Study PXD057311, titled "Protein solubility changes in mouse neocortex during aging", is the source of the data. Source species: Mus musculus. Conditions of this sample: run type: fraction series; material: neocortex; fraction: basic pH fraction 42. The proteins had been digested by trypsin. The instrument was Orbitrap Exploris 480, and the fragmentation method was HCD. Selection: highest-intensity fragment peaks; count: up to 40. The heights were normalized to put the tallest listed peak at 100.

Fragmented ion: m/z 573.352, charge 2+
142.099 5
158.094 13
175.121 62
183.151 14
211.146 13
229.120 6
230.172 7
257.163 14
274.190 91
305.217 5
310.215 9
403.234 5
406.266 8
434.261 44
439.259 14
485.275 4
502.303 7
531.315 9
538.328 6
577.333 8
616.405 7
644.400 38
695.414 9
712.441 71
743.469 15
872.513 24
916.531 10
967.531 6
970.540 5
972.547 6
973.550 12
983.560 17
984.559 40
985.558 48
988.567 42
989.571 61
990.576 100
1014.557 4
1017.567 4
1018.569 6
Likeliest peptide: (+304.21)-EPIVEVR (99%)
Molecular formula: C45[13C]7H89N11[15N]2O15; Monoisotopic mass: 1144.6777 Da; Explained intensity: 56%; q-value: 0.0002; Protein match: Neural cell adhesion molecule 1 (Ncam1, P13595); Residues: 776-782; Neutral mass: 1144.689 Da
Matched peaks:
- y1-NH3, 158.094
- y1, 175.121
- PI-CO internal, 183.151
- PI internal, 211.146
- VE internal, 229.120
- y2-NH3, 257.163
- y2, 274.190
- intact tag, 305.217
- PIV internal, 310.215
- y3, 403.234
- a1, 406.266
- b1, 434.261
- PIVE internal, 439.259
- y4-NH3, 485.275
- y4, 502.303
- b2, 531.315
- PIVEV internal, 538.328
- a3, 616.405
- b3, 644.400
- y6-NH3, 695.414
- y6, 712.441
- b4, 743.469
- b5, 872.513